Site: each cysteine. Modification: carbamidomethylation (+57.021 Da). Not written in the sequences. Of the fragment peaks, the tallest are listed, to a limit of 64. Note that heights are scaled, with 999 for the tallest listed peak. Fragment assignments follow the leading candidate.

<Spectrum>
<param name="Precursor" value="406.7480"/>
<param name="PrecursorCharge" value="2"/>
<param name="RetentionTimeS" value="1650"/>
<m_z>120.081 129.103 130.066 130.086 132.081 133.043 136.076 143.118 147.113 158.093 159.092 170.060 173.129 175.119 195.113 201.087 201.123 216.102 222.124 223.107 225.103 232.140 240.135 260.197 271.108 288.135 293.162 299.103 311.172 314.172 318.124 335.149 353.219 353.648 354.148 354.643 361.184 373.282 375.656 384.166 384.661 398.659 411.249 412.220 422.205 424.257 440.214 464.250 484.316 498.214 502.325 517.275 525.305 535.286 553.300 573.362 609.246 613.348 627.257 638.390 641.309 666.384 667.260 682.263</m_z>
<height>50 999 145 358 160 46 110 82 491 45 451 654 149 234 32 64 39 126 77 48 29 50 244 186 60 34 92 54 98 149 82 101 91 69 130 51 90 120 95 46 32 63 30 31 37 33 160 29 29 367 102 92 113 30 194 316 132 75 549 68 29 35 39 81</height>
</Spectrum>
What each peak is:
m/z 129.103: y(1)-H2O+
m/z 130.086: y(1)-NH3+
m/z 147.113: y(1)+
m/z 222.124: b(2)-H2O+
m/z 223.107: b(2)-NH3+
m/z 240.135: b(2)+
m/z 260.197: y(2)+
m/z 293.162: b(3)-H2O+
m/z 311.172: b(3)+
m/z 314.172: int AEL
m/z 373.282: y(3)+
m/z 412.220: a(4)+
m/z 422.205: b(4)-H2O+
m/z 440.214: b(4)+
m/z 484.316: y(4)-H2O+
m/z 502.325: y(4)+
m/z 525.305: a(5)+
m/z 535.286: b(5)-H2O+
m/z 553.300: b(5)+
m/z 573.362: y(5)+
m/z 638.390: a(6)+
m/z 666.384: b(6)+
Ranked matches:
1. [Gln->pyro-Glu]-QKAELLK (prob. 99%)
Mods: cyclisation to pyroglutamate on the N-terminus; Molecular formula: C37H65N9O11; Calculated mass: 811.4804 Da; Share of listed intensity explained: 45%; Bonds covered: 5 of 6; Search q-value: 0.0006

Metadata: Derived from Dicentrarchus labrax. The sample: material: blood serum. Cleaved with trypsin. Measured on Orbitrap Exploris 480.